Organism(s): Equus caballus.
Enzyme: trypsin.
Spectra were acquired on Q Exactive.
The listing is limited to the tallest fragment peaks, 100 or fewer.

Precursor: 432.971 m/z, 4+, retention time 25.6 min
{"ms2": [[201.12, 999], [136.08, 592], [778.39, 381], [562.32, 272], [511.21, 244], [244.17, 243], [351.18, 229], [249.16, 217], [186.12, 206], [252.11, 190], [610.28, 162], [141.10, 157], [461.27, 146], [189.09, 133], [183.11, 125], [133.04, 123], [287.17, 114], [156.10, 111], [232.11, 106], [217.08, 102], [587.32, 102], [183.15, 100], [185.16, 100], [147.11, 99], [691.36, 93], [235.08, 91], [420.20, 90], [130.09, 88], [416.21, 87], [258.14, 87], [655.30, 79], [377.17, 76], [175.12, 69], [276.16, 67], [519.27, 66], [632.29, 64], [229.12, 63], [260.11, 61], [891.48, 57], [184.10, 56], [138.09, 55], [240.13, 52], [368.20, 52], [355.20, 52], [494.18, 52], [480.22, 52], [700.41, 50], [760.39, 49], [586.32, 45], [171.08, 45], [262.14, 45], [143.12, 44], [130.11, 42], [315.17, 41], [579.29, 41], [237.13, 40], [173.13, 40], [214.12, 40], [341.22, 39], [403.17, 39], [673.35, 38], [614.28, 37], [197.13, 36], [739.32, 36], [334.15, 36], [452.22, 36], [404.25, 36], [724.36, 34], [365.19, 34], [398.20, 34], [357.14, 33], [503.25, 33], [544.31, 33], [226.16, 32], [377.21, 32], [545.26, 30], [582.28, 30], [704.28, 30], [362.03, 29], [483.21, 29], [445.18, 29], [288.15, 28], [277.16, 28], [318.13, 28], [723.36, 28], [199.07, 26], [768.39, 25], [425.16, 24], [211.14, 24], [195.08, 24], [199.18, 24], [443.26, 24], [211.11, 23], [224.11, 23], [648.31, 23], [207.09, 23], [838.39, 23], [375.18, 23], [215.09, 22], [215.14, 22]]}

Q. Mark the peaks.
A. 130.09 -> y1-NH3; 133.04 -> C(cam) immonium; 147.11 -> y1; 201.12 -> a2; 211.11 -> b2-H2O; 229.12 -> b2; 258.14 -> y2-H2O; 276.16 -> y2; 287.17 -> internal TGK; 315.17 -> a3; 318.13 -> internal SET; 351.18 -> internal NHV; 365.19 -> internal LNH; 404.25 -> y3; 416.21 -> internal ETGK; 443.26 -> y4-H2O; 452.22 -> a4; 461.27 -> y4; 480.22 -> b4; 511.21 -> internal NHVC[+57.0215]; 544.31 -> y5-H2O; 562.32 -> y5; 579.29 -> b5; 673.35 -> y6-H2O; 691.36 -> y6; 739.32 -> b6; 760.39 -> y7-H2O; 778.39 -> y7; 838.39 -> b7; 891.48 -> y8

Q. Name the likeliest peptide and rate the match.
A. DLNHVC[+57.0215]VISETGKEK - 0.99